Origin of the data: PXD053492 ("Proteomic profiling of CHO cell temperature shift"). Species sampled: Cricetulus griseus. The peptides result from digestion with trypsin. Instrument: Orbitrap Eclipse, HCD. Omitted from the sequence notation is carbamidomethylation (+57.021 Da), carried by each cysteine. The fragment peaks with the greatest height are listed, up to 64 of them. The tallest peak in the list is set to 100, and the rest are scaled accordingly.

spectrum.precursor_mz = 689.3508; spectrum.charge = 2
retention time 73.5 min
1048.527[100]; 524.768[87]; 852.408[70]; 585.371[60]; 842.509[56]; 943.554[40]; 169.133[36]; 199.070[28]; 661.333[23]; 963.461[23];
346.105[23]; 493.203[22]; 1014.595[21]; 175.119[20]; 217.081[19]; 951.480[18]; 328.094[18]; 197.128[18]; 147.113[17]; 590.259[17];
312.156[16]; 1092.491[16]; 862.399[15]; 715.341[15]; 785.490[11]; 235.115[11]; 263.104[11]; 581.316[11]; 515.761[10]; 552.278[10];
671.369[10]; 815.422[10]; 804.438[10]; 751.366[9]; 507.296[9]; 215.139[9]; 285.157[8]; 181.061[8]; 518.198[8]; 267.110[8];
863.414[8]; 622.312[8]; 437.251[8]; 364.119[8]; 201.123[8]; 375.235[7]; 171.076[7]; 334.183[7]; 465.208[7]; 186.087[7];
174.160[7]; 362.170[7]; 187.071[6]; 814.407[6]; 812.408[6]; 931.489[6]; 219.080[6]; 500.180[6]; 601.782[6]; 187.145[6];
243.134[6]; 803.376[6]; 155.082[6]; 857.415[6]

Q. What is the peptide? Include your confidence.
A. ESLPVTEDNFVK
Probability: 0.90

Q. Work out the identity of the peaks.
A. y9 at 1048.527, y9++ at 524.768, y7 at 852.408, b2-H2O at 199.070, b2 at 217.081, y8 at 951.480, y1 at 147.113, b3-H2O at 312.156, y10++ at 581.316, y9-H2O++ at 515.761, y6 at 751.366, y4 at 507.296, y5 at 622.312
Probably mixed in: ESM(+15.99)ATGSIPITVR, 2+, precursor 689.35. Ions: y1 at 175.119, b3 at 364.119, y3 at 375.235, y5 at 585.371, y7 at 785.490, y8 at 842.509, y9 at 943.554, y10 at 1014.595